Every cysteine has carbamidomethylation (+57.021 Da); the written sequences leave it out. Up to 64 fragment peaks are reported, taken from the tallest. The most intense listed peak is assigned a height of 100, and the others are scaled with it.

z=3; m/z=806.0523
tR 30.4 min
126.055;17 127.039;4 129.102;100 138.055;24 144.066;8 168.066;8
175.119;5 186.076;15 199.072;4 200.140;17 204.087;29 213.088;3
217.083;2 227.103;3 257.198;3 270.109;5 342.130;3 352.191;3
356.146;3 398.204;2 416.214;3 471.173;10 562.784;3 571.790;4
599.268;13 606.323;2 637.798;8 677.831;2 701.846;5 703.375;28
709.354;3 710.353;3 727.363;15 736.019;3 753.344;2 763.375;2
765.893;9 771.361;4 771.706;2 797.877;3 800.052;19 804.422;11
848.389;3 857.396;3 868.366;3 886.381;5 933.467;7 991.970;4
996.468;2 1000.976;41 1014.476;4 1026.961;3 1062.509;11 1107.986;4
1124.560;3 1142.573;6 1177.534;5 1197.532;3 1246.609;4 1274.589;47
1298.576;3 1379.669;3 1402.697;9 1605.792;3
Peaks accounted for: y1+ at 175.119, y6+ at 606.323, y7+ at 703.375, y7++ at 352.191, y8+ at 804.422, y9+ at 933.467, y10+ at 1062.509, y11+ at 1177.534, y12+ at 1274.589, y12++ at 637.798, y13++ at 701.846, y14++ at 765.893, y18++ at 1000.976, y19+++ at 710.353, b2+ at 217.083, b4+ at 416.214, b7+ at 771.361, b8+ at 886.381, b9+ at 1014.476, b10+ at 1142.573, b10++ at 571.790, b12++ at 677.831, b15++ at 857.396, y18-H2O++ at 991.970, b2-H2O+ at 199.072, b3-H2O+ at 270.109, b4-H2O+ at 398.204, b7-H2O+ at 753.344, b8-H2O+ at 868.366, b9-H2O+ at 996.468, b10-H2O+ at 1124.560, b10-H2O++ at 562.784, b15-H2O++ at 848.389, b19-NH3++ at 1026.961, parent-H2O+++ at 800.052, internal AK at 200.140, internal PD at 213.088, internal PE at 227.103, internal KK at 257.198, internal PDE at 342.130, internal PEE at 356.146, internal PEED at 471.173, internal PEEDK at 599.268, internal PEEDKK at 727.363
ID: ESAKPEEDKKPDEETPSATATR (confident, 99%)
Mods: none; Precursor mass error: -2.1 ppm; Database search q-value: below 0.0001; Residues the ladder does not order: E1-S2, P5-E7, S17-T21

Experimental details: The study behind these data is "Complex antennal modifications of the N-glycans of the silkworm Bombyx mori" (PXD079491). The origin of the sample is Bombyx mori. Silkworm proteins, HILIC-enriched and trypsin-digested in solution (or gel bands in-gel digested), run on an Ultimate 3000 nano-HPLC with PepMap precolumn and a Q Exactive HF by LC-MS/MS. Experimental condition: extract: HILIC glycopeptide enrichment, trypsin in-solution digest. The enzyme used for digestion was trypsin. Fragmentation was carried out by HCD, with Q Exactive HF as the instrument.